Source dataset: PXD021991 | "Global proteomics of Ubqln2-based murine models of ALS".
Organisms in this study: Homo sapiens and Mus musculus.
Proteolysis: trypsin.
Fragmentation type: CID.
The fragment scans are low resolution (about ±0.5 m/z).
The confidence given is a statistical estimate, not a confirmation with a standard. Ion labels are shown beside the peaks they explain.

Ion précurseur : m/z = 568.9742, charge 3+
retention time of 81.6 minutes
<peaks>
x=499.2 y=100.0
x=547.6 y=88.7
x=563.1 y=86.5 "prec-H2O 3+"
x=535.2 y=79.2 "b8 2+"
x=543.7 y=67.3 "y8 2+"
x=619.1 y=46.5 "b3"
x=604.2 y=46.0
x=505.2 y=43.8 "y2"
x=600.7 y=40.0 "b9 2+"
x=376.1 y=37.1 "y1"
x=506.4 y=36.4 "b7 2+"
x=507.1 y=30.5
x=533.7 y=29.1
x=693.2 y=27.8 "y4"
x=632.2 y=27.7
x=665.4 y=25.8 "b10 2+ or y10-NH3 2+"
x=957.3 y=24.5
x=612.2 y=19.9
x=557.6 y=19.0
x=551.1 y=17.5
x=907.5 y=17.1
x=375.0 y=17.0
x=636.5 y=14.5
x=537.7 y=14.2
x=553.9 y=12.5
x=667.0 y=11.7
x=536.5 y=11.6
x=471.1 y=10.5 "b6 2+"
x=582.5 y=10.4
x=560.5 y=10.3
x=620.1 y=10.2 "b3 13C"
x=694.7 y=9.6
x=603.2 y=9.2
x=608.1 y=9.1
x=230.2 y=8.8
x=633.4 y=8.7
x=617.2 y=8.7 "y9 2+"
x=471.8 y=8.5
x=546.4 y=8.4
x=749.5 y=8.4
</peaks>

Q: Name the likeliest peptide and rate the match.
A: (tmt)-ELM(ox)PPQAGMEK(tmt)
Confidence: high
Alternatives: nothing close

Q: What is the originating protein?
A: Deubiquitinating protein VCPIP1 (VCPIP1, Q96JH7, Homo sapiens), residues 825 to 835 (shared; other genes: 1).

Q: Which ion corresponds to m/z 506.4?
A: It is b7 2+ at m/z 506.4: the first 7 residues (ELMPPQA), charge 2+.

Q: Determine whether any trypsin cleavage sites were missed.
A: It has none.